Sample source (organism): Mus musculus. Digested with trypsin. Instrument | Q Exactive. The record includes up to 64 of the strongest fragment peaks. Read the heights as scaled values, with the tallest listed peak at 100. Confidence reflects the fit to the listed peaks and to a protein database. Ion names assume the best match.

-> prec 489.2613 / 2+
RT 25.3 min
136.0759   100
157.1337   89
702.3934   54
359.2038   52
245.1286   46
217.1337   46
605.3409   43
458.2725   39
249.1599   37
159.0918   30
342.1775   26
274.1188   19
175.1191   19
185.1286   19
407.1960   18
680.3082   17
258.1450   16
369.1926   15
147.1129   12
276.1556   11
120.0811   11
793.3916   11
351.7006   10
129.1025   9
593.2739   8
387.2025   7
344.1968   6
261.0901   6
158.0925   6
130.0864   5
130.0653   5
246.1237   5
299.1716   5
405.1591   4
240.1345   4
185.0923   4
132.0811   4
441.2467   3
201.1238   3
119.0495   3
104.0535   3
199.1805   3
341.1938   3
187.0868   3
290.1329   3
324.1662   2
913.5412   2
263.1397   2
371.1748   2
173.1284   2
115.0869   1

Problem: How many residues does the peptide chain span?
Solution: Length: 8 residues.

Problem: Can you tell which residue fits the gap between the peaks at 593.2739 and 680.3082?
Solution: The residue matching the gap of 87.0343 is serine (S), residue mass 87.0320.

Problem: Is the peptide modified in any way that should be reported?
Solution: Nope.

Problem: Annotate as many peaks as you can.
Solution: y(1) +K = 147.1129; y(2) +E = 276.1556; y(3) +M = 407.1960; y(4) +W = 593.2739; y(5) +S = 680.3082; y(6) +I = 793.3916; b(2) +AI = 185.1286; y(1)-H2O = 129.1025; y(1)-NH3 = 130.0864; y(2)-H2O = 258.1450; a(2) = 157.1337; ISW-H2O internal = 369.1926; ISW internal = 387.2025; SWM internal = 405.1591; imm. M = 104.0535; imm. W = 159.0918

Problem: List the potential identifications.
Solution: AIISWMEK (high)
Looks chimeric with: YLPFVPSR (2+), giving y(1) = 175.1191; y(3) = 359.2038; y(4) = 458.2725; y(5) = 605.3409; y(6) = 702.3934